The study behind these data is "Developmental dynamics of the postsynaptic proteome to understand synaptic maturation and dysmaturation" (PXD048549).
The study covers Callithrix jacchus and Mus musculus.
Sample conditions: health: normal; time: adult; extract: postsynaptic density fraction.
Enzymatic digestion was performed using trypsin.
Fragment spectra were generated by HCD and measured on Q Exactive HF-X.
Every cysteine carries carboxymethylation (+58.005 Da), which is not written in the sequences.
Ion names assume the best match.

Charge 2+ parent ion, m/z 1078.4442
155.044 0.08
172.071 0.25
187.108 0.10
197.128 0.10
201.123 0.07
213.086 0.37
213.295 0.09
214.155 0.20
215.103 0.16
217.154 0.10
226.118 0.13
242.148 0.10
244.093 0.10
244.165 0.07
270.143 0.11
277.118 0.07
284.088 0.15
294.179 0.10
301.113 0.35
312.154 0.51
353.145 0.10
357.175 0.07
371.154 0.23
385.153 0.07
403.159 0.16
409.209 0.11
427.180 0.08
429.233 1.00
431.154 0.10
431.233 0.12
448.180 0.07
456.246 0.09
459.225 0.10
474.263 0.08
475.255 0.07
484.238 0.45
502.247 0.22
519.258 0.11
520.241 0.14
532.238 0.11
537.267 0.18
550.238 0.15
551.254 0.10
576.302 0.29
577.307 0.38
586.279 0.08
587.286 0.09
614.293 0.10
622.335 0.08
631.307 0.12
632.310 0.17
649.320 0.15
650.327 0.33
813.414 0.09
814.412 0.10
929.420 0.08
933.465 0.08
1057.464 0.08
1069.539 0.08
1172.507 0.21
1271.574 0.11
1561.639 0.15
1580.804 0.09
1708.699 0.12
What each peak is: 294.18: y2 +KF, 409.21: y3 +D, 537.27: y4 +Q, 813.41: y6 +YI, 1057.46: y8 +ED, 1172.51: y9 +D, 1271.57: y10 +V, 1561.64: y12 +CE, 1708.70: y13 +F, 172.07: b2 +GN, 301.11: b3 +E, 448.18: b4 +F, 519.26: y4-H2O, 520.24: y4-NH3, 155.04: b2-NH3, 284.09: b3-NH3, 431.15: b4-NH3, 357.18: int IQD
ID: GNEFFCEVDEDYIQDKF
Chance of being right: 99%
Precursor error: +0.5 ppm
Explained intensity: 25%
Backbone bonds with an ion: 11 of 16
Observed mass: 2154.874 Da
Termini: one end was not made by the enzyme